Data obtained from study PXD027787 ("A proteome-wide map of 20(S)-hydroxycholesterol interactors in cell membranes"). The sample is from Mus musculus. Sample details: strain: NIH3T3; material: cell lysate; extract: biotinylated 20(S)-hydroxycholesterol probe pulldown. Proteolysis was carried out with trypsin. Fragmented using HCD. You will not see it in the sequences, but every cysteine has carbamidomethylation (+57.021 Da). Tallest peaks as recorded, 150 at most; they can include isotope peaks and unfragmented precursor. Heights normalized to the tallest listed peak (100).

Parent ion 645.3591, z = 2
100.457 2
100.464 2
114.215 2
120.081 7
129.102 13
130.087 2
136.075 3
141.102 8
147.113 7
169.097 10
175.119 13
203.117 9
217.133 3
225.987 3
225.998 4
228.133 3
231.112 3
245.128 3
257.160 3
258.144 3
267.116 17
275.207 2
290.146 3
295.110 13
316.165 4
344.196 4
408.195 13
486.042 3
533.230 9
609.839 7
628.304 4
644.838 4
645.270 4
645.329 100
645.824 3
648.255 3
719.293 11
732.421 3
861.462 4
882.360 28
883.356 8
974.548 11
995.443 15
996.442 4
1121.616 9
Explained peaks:
y1+ +K	147.113
y2+ +K	275.207
y6+	732.421
y7+ +E	861.462
y8+ +L	974.548
y9+ +F	1121.616
y10++ +P	609.839
b2+ +AP	169.097
b3+ +F	316.165
y1-H2O+	129.102
y1-NH3+	130.087
a2+	141.102
Imm-F	120.081
Top hit: APFLETDQLKK
Estimated confidence: high, 99%
Other possibilities: none
Modifications: none | Monoisotopic mass: 1288.7027 Da | Bonds covered: 7 of 10 | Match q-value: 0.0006 | Protein's organism: Mus musculus | Order not fixed by the main ion series: T6-L9